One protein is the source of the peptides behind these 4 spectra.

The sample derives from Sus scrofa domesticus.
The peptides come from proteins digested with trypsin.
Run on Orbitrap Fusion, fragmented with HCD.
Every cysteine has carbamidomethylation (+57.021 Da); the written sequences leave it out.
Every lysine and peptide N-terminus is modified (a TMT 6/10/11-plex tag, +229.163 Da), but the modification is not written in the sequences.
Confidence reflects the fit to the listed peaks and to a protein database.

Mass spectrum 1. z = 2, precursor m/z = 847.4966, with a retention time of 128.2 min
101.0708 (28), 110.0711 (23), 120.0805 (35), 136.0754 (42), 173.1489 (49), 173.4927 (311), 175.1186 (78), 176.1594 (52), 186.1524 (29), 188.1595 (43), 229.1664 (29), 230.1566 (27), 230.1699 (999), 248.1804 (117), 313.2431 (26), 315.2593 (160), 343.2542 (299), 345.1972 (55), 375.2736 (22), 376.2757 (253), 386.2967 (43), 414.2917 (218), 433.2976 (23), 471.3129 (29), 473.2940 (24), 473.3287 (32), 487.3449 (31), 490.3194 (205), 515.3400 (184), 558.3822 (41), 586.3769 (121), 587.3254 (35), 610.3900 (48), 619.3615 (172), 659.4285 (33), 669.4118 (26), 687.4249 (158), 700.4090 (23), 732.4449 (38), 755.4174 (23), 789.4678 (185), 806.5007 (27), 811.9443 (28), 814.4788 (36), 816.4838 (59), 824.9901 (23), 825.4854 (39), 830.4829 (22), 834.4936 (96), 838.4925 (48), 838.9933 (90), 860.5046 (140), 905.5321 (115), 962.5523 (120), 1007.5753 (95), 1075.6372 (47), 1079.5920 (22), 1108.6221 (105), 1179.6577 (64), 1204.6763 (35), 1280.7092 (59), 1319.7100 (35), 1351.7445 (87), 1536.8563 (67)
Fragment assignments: immonium F at 120.0805; tag ion at 230.1699; a(1) at 315.2593; b(1) at 343.2542; y(1) at 376.2757; a(2) at 386.2967; b(2) at 414.2917; y(2)-NH3 at 473.2940; a(3) at 487.3449; y(2) at 490.3194; b(3) at 515.3400; a(4) at 558.3822; b(4) at 586.3769; y(3) at 619.3615; a(5) at 659.4285; b(5)-H2O at 669.4118; b(5) at 687.4249; y(4) at 732.4449; y(5) at 789.4678; a(6) at 806.5007; b(6)-H2O at 816.4838; b(6) at 834.4936; p-H2O(2+) at 838.4925; p-NH3(2+) at 838.9933; y(6) at 860.5046; b(7) at 905.5321; b(8) at 962.5523; y(7) at 1007.5753; b(9) at 1075.6372; y(8) at 1108.6221; y(9) at 1179.6577; b(10) at 1204.6763; y(10) at 1280.7092; y(11) at 1351.7445
Top hit: LATATFAGIENK
Probability correct: 0.99

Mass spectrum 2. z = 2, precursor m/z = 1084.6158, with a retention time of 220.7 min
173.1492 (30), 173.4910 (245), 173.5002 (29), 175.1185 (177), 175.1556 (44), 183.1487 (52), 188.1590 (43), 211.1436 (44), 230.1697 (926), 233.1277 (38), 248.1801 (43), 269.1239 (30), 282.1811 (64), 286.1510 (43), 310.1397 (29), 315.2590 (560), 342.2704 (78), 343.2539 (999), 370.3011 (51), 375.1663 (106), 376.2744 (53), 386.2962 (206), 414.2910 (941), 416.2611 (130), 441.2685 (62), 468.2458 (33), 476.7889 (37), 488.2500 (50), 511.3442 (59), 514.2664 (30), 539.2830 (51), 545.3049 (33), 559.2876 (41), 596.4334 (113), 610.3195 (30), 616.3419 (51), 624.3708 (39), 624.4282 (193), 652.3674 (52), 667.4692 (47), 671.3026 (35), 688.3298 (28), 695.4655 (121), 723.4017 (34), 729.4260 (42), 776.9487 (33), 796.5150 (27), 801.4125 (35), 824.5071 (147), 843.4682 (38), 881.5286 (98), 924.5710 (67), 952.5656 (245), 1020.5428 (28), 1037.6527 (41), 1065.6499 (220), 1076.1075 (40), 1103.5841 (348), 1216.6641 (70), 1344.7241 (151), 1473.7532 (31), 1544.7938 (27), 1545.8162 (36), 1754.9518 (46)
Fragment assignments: y(1) at 175.1185; internal PL-CO at 183.1487; internal PL at 211.1436; tag ion at 230.1697; internal APL at 282.1811; y(2)-NH3 at 286.1510; a(1) at 315.2590; b(1) at 343.2539; internal PYN at 375.1663; a(2) at 386.2962; b(2) at 414.2910; y(3) at 416.2611; internal PLAEG at 468.2458; internal LPYN at 488.2500; b(3) at 511.3442; internal PLAEGA at 539.2830; y(4) at 545.3049; internal PYNLA at 559.2876; a(4) at 596.4334; y(5) at 616.3419; b(4) at 624.4282; a(5) at 667.4692; internal PYNLAE at 688.3298; b(5) at 695.4655; y(6) at 729.4260; a(6) at 796.5150; b(6) at 824.5071; y(7) at 843.4682; b(7) at 881.5286; a(8) at 924.5710; b(8) at 952.5656; a(9) at 1037.6527; b(9) at 1065.6499; p-NH3(2+) at 1076.1075; y(9) at 1103.5841; y(10) at 1216.6641; y(12) at 1344.7241; y(14) at 1544.7938; y(16) at 1754.9518
Top hit: IAPLAEGALPYNLAELQR
Probability correct: 0.99

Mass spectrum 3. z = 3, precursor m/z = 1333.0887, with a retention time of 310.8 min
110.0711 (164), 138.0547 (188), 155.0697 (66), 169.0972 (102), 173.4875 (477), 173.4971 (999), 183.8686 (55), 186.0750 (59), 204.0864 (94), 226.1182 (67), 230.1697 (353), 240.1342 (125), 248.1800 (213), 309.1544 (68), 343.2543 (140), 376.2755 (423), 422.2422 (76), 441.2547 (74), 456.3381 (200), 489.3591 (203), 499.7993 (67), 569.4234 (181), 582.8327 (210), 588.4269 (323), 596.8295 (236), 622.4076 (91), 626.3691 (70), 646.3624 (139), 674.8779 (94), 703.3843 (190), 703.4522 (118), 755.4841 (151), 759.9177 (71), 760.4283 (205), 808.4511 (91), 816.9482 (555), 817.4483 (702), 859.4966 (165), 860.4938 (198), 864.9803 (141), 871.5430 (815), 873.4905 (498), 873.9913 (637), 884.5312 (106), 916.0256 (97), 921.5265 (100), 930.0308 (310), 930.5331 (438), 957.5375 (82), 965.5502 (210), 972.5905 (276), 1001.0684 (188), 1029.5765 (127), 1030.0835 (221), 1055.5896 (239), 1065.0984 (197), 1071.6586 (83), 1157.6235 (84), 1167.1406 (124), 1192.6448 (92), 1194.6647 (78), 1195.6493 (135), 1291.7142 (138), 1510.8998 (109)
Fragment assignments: immonium H at 110.0711; internal PA at 169.0972; tag ion at 230.1697; internal PAA at 240.1342; b(1) at 343.2543; y(1) at 376.2755; b(2) at 456.3381; y(2) at 489.3591; b(3) at 569.4234; y(3) at 588.4269; b(9)(2+) at 596.8295; b(10)(2+) at 646.3624; b(11)(2+) at 674.8779; b(12)(2+) at 703.3843; y(4) at 703.4522; b(5) at 755.4841; b(14)(2+) at 816.9482; b(14)(2+) M+1 at 817.4483; b(15)-NH3(2+) at 864.9803; y(6) at 871.5430; b(15)(2+) at 873.4905; b(15)(2+) M+1 at 873.9913; b(6) at 884.5312; b(16)-NH3(2+) at 921.5265; b(16)(2+) at 930.0308; b(16)(2+) M+1 at 930.5331; b(17)(2+) at 965.5502; y(7) at 972.5905; b(18)(2+) at 1001.0684; b(19)(2+) at 1029.5765; b(19)(2+) M+1 at 1030.0835; b(8) at 1055.5896; b(20)(2+) at 1065.0984; y(8) at 1071.6586; b(22)-NH3(2+) at 1157.6235; b(9) at 1192.6448; b(10) at 1291.7142; y(13) at 1510.8998
Top hit: LLLADENGHVGGLNLLAAGAMAGVPAASLVTPADVIK
Probability correct: 0.99

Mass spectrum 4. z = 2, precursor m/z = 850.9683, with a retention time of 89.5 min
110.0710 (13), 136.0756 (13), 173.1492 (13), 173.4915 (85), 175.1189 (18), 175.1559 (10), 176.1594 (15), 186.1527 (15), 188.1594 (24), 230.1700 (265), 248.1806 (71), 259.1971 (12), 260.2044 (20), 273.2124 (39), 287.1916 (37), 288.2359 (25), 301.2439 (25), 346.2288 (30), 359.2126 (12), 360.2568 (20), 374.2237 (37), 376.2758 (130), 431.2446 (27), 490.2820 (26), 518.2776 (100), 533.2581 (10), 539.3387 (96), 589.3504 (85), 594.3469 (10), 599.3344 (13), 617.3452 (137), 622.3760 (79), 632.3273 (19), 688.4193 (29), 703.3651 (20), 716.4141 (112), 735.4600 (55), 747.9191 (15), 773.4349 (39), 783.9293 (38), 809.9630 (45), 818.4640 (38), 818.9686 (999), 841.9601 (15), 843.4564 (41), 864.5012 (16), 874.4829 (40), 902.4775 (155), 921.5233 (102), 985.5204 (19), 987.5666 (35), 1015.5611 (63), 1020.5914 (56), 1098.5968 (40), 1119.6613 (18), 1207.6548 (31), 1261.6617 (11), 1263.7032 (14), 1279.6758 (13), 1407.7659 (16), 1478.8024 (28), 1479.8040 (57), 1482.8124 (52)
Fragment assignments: immonium Y at 136.0756; tag ion at 230.1700; a(1) at 259.1971; b(1) at 287.1916; a(2) at 346.2288; b(2) at 374.2237; y(1) at 376.2758; b(3) at 431.2446; a(4) at 490.2820; b(4) at 518.2776; y(2) at 539.3387; a(5) at 589.3504; b(5)-H2O at 599.3344; b(5) at 617.3452; y(3)-CH4SO at 622.3760; a(6) at 688.4193; b(6) at 716.4141; y(4)-CH4SO at 735.4600; b(7) at 773.4349; p-CH4SO(2+) at 818.9686; p-H2O(2+) at 841.9601; y(5)-CH4SO at 864.5012; a(8) at 874.4829; b(8) at 902.4775; y(6)-CH4SO at 921.5233; y(6) at 985.5204; a(9) at 987.5666; b(9) at 1015.5611; y(7)-CH4SO at 1020.5914; b(10)-CH4SO at 1098.5968; y(8)-CH4SO at 1119.6613; b(11)-CH4SO at 1261.6617
Top hit: GSGSVVGELM[Oxidation]YK
Probability correct: 0.99

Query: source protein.
Solute carrier family 25 member 12 (SLC25A12, A0A8D1PGY1).

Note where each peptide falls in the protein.
IAPLAEGALPYNLAELQR (334-351), GSGSVVGELMYK (401-412), LLLADENGHVGGLNLLAAGAMAGVPAASLVTPADVIK (549-585), LATATFAGIENK (683-694).

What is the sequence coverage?
In residues: 79 of 719, or 11%.